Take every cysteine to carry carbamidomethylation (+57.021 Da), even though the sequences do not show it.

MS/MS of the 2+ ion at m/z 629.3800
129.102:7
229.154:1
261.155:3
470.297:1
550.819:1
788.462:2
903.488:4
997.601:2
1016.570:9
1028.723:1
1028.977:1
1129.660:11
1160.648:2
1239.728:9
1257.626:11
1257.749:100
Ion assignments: y1-H2O at 129.10, y2 at 261.16, b4 at 470.30, y7 at 788.46, y8 at 903.49, b9 at 997.60, y9 at 1016.57, y10 at 1129.66, p at 1257.75
Putative peptide: KLLDAKNTINK (confident)
Modified residues: none | Theoretical neutral mass: 1256.7452 Da | Mass error: +0.2 ppm | Protein's organism: Homo sapiens | Neutral mass: 1256.745 Da | Stretches of unproven order: A5-I9, N10-K11

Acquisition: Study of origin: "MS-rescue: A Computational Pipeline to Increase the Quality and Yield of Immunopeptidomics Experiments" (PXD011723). Taxonomy: Homo sapiens. Protease treatment was omitted before the peptides were measured. Tandem mass spectra were obtained on Orbitrap Fusion Lumos.